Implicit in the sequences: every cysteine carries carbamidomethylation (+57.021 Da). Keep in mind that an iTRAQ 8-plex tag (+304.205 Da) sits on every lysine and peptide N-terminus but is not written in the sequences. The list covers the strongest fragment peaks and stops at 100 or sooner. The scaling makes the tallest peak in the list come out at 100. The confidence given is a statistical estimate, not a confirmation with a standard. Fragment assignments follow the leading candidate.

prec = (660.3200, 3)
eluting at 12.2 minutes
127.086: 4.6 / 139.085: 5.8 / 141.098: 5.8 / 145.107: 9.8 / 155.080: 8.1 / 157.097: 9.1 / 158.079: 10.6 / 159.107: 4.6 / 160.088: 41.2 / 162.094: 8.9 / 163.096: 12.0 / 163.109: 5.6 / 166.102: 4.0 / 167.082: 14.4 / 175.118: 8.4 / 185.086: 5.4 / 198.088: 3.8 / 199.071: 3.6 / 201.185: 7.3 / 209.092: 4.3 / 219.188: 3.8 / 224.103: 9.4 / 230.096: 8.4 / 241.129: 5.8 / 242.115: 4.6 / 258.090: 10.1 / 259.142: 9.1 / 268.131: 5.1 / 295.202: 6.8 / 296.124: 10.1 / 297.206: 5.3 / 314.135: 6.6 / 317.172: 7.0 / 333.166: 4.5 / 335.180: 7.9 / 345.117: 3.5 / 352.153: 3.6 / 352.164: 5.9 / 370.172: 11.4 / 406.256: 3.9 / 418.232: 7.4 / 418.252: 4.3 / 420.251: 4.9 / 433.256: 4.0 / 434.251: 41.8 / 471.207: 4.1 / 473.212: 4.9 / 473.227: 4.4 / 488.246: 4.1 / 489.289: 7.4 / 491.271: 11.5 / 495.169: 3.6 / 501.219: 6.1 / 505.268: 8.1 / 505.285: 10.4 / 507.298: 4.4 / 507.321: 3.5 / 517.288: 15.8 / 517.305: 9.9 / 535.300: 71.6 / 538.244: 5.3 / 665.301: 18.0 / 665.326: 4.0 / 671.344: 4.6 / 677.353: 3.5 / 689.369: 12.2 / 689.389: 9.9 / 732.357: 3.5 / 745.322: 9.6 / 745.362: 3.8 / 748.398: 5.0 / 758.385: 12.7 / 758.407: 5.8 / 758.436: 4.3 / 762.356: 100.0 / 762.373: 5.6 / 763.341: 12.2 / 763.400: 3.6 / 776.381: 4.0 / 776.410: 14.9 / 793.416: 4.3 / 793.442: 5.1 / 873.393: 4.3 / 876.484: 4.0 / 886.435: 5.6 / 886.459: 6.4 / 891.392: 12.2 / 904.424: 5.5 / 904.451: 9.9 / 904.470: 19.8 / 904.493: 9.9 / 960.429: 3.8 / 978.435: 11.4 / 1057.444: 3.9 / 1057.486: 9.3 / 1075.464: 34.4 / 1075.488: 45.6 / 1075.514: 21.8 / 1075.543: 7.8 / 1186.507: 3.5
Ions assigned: y7 at 762.356 | b2 at 535.300 | y10 at 1075.488 | b1 at 434.251 | b6 at 904.470 | y6 at 665.301 | b2-H2O at 517.288 | b5 at 776.410 | b4 at 689.369 | y8 at 891.392 | internal PGSQ at 370.172 | y9 at 978.435 | internal PSE-H2O at 296.124 | internal PC at 258.090 | y7-NH3 at 745.322 | internal PGS-H2O at 224.103 | y10-H2O at 1057.486 | internal GV at 157.097 | y1 at 175.118 | internal PC-CO at 230.096 | y5 at 505.268 | internal PG at 155.080 | internal PSE at 314.135 | b6-H2O at 886.459 | b5-H2O at 758.407 | y10++ at 538.244 | internal PG-CO at 127.086 | internal PGS at 242.115 | a2 at 507.298 | y8-H2O at 873.393 | y5-NH3 at 488.246 | a1 at 406.256 | y9-H2O at 960.429 | y11-NH3 at 1186.507
Interpretation: ETPGSQPSEPCSGVSR [99%]
PTMs: only the fixed ones | Formula: C73[13C]7H131N24[15N]O31S | Monoisotopic mass: 1977.9369 Da | Source protein: Microtubule-associated protein 4 (Map4, P27546) | Species: Mus musculus | Order not shown by the fragments: P3-G4, S12-S15

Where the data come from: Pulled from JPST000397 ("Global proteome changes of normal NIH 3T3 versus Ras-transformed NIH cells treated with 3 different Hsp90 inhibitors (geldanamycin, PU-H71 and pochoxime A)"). organism=Mus musculus. Sample conditions: material: cultured fibroblast cells; time: 24 h treatment; medium: DMEM with 10% fetal bovine serum; mixed in run: normal NIH-3T3 and Ras-transformed NIH-3T3 cells treated with vehicle (DMSO), geldanamycin, PU-H71 or pochoxime A. Protease for the digest: trypsin. The instrument used was TripleTOF 5600.